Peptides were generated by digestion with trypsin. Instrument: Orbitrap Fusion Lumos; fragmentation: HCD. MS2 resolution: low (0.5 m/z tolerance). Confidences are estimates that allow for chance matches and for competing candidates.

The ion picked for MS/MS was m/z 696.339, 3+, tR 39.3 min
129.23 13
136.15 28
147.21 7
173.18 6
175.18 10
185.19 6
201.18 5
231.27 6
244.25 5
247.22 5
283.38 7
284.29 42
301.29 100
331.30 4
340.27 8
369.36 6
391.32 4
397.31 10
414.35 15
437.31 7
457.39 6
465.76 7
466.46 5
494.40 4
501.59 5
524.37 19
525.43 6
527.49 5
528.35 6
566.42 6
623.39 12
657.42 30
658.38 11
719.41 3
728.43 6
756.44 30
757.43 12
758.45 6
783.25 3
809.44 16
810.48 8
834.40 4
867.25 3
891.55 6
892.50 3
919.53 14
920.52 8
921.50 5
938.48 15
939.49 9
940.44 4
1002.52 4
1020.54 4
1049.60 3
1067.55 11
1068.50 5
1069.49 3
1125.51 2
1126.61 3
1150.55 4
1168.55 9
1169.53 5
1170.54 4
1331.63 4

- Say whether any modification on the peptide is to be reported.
  None to report.

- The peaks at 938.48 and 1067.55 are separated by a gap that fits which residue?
  The gap amounts to 129.07; the matching residue is glutamate (E) at residue mass 129.04.

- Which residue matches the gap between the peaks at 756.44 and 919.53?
  They sit 163.09 apart, and that matches tyrosine (Y) (residue mass 163.06).

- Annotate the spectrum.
  175.18,y1+ +R
437.31,y3+ +YV
524.37,y4+ +S
623.39,y5+ +V
809.44,y7+ +DA
938.48,y8+ +E
1067.55,y9+ +E
1168.55,y10+ +T
1331.63,y11+ +Y
457.39,b5+
528.35,b6+ +A
657.42,b7+ +E
756.44,b8+ +V
919.53,b9+ +Y
1020.54,b10+ +T
1150.55,y10-H2O+
1002.52,b10-H2O+
129.23,a1+
728.43,a8+
136.15,imm. Y
525.43,y4+ isotope
658.38,b7+ isotope
757.43,b8+ isotope
810.48,y7+ isotope
939.49,y8+ isotope
1068.50,y9+ isotope
1169.53,y10+ isotope

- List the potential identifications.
  1. RGGVSAEVYTEEDAVSYVR, near certain

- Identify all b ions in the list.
  b5, b6, b7, b8, b9 and b10.

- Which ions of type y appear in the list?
  y1, y3, y4, y5, y7, y8, y9, y10 and y11.

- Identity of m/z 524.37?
  m/z: 524.37 | Ion: y4+ | Description: the last 4 residues (SYVR), charge 1+